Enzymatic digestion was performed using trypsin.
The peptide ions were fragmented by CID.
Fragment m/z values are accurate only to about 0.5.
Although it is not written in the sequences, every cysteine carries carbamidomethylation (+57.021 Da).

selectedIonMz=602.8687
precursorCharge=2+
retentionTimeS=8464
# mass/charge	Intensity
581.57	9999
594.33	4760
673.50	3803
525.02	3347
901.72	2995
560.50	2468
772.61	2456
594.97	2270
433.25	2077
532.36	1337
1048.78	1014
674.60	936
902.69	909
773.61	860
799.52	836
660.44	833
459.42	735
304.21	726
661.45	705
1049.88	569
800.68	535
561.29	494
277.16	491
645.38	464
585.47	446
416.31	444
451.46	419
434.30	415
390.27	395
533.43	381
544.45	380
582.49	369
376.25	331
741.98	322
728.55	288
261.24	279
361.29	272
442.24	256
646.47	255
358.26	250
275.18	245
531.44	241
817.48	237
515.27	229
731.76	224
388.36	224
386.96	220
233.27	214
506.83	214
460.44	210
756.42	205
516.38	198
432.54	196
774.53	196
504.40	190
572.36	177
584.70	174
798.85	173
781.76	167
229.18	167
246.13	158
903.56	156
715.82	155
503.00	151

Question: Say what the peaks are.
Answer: 275.18 -> y2 +KK; 388.36 -> y3 +L; 459.42 -> y4 +A; 560.50 -> y5 +T; 673.50 -> y6 +I; 772.61 -> y7 +V; 386.96 -> y7^2; 901.72 -> y8 +E; 451.46 -> y8^2; 1048.78 -> y9 +F; 525.02 -> y9^2; 304.21 -> b2 +(+43.01)-LF; 433.25 -> b3 +E; 532.36 -> b4 +V; 645.38 -> b5 +I; 817.48 -> b7 +TA; 728.55 -> b6-H2O; 799.52 -> b7-H2O; 594.33 -> prec-H2O^2; 434.30 -> b3 M+1; 460.44 -> y4 M+1; 533.43 -> b4 M+1; 646.47 -> b5 M+1; 674.60 -> y6 M+1; 773.61 -> y7 M+1; 800.68 -> b7-H2O M+1; 902.69 -> y8 M+1; 1049.88 -> y9 M+1

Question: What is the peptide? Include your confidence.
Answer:
  (+43.01)-LFEVITALKK	0.85

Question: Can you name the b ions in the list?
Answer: b2, b3, b4, b5 and b7.

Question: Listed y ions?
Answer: y2, y3, y4, y5, y6, y7, y8 and y9.

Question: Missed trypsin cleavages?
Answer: 1 found, after K9.

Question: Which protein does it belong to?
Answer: Ribose import ATP-binding protein RbsA (rbsA, P36947), residues 178 to 187.